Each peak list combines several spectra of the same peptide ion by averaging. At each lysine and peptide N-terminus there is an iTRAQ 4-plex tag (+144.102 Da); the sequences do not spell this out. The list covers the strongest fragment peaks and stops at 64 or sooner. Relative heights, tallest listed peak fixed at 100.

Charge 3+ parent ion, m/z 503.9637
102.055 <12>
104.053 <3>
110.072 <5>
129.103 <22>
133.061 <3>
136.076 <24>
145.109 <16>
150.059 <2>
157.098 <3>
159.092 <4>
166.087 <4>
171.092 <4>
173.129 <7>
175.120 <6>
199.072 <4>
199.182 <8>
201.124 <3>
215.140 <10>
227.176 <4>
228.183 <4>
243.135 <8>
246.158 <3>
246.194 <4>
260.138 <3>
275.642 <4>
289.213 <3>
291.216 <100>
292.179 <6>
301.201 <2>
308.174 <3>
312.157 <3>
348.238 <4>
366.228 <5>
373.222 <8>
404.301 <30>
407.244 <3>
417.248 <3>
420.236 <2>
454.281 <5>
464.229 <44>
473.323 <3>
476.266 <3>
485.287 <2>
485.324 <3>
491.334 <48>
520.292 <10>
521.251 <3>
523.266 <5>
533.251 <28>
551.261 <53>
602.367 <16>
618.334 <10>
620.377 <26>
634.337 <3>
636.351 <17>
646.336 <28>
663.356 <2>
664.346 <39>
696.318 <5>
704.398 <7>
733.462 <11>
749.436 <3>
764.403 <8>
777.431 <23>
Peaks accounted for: 291.22 is y1 +K, 404.30 is y2 +L, 491.33 is y3 +S, 620.38 is y4 +E, 733.46 is y5 +L, 292.18 is b1 +F, 464.23 is b3 +GD, 551.26 is b4 +S, 664.35 is b5 +I, 777.43 is b6 +L, 473.32 is y3-H2O, 602.37 is y4-H2O, 533.25 is b4-H2O, 646.34 is b5-H2O, 523.27 is a4, 636.35 is a5, 749.44 is a6, 173.13 is int(SI-CO), 199.18 is int(IL-CO), 201.12 is int(SI), 215.14 is int(LE-CO), 227.18 is int(IL), 243.14 is int(LE), 102.06 is immonium E, 145.11 is whole tag
Leading candidate: FGDSILLESLK
How sure: almost certain
Molecular formula: C64[13C]6H116N14[15N]2O20 | Monoisotopic mass: 1508.8694 Da | Cleavages seen: 9 of 10 | Order not shown by the fragments: G2-D3

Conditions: Species of origin: Plasmodium falciparum. Precursors were fragmented using HCD.